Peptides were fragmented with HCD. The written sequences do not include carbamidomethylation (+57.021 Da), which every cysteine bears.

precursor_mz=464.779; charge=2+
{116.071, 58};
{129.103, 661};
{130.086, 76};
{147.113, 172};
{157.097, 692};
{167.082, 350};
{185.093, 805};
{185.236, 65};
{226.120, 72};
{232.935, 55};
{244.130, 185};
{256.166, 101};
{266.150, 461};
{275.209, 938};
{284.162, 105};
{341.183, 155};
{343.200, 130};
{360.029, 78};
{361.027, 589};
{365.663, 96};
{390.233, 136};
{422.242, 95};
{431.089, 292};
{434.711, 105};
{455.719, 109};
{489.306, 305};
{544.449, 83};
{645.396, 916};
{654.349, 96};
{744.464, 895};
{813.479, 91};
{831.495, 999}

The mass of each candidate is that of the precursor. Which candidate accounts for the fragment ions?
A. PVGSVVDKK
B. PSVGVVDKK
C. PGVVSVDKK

Answer: B (PSVGVVDKK).

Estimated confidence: very high
Annotated peaks: 831.495 = y8 | 275.209 = y2 | 645.396 = y6 | 744.464 = y7 | 185.093 = b2 | 157.097 = a2 | 129.103 = y1-H2O | 266.150 = b3-H2O | 167.082 = b2-H2O | 489.306 = y4 | 244.130 = int. DK | 147.113 = y1 | 341.183 = b4 | 390.233 = y3 | 343.200 = int. VDK | 284.162 = b3 | 256.166 = a3 | 654.349 = b7 | 422.242 = b5-H2O | 813.479 = y8-H2O | 130.086 = y1-NH3